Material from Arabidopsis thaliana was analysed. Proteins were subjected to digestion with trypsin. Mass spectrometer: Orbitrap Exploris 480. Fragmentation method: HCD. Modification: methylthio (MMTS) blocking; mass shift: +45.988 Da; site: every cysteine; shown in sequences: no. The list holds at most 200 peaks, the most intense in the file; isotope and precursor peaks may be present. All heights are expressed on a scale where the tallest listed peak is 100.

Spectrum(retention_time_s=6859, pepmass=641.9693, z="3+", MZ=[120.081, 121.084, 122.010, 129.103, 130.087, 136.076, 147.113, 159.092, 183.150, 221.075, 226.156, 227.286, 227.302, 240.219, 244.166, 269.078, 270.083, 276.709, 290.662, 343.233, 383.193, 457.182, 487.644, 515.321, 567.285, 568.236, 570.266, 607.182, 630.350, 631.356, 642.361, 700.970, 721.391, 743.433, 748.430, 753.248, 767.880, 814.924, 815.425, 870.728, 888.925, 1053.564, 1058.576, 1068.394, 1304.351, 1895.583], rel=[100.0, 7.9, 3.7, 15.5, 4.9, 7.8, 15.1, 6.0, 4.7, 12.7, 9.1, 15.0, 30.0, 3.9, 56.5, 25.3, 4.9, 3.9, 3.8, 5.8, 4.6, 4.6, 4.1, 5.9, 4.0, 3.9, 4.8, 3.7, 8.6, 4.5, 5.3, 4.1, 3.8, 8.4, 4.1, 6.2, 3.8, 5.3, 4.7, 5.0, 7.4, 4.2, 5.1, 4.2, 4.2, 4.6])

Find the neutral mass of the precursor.
1922.886 Da, obtained as 3 × (m/z − 1.00728).

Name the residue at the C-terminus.
K = lysine.

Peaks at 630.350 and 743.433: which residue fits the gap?
It works out to 113.083, which fits leucine or isoleucine (L/I) (residue mass 113.084).

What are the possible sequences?
FCGFDHIDSLIDATVPK
Reliability: 0.99
Other possibilities: nothing close

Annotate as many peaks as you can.
120.08 imm(F); 121.08 imm(F) isotope; 129.10 y1-H2O; 130.09 y1-NH3; 147.11 y1; 226.16 y2-H2O; 244.17 y2; 269.08 a2; 270.08 a2 isotope; 343.23 y3; 457.18 int. GFDH; 515.32 y5; 630.35 y6; 631.36 y6 isotope; 743.43 y7; 753.25 b6; 888.93 y16++; 1058.58 y10; 1068.39 b9

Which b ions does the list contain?
b6 and b9.